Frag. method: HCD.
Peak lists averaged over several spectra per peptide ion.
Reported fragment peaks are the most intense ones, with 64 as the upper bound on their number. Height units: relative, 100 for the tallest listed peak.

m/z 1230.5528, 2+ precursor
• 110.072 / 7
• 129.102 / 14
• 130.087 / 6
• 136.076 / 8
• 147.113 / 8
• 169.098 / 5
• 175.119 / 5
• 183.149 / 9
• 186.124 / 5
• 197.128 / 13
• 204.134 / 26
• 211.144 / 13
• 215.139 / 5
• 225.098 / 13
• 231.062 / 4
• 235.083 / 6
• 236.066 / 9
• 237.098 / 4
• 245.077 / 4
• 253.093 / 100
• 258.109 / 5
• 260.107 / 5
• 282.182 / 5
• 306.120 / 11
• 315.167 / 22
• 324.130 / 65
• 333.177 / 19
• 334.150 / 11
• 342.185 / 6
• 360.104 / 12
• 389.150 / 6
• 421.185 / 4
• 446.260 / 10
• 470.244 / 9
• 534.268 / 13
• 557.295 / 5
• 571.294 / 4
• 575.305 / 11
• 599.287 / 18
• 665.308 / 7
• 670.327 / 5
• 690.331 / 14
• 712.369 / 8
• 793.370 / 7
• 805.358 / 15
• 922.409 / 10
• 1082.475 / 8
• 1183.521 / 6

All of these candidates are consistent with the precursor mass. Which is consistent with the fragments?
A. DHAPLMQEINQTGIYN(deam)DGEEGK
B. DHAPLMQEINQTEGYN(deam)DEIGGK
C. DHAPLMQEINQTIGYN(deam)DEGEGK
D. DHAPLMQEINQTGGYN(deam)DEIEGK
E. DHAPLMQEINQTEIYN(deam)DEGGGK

Final answer: D, DHAPLMQEINQTGGYN(deam)DEIEGK. Matched b and y ions per candidate: 12 for A, 11 for B, 12 for C, 15 for D and 11 for E.

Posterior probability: 99%
Interpreted peaks: 110.07 immonium H, 129.10 y1-H2O, 130.09 y1-NH3, 136.08 immonium Y, 147.11 y1, 169.10 int AP, 183.15 int PL-CO, 186.12 y2-H2O, 204.13 y2, 211.14 int PL, 225.10 a2, 231.06 int N(deam)D, 235.08 b2-H2O, 245.08 int DE, 253.09 b2, 258.11 int QE, 260.11 int MQ, 282.18 int APL, 306.12 b3-H2O, 315.17 y3-H2O, 324.13 b3, 333.18 y3, 342.19 int PLM, 360.10 int N(deam)DE, 389.15 int MQE, 421.19 b4, 446.26 y4, 470.24 int PLMQ, 534.27 b5, 557.30 y5-H2O, 575.31 y5, 599.29 int PLMQE, 665.31 b6, 690.33 y6, 712.37 int PLMQEI, 793.37 b7, 805.36 y7, 922.41 b8, 1183.52 y11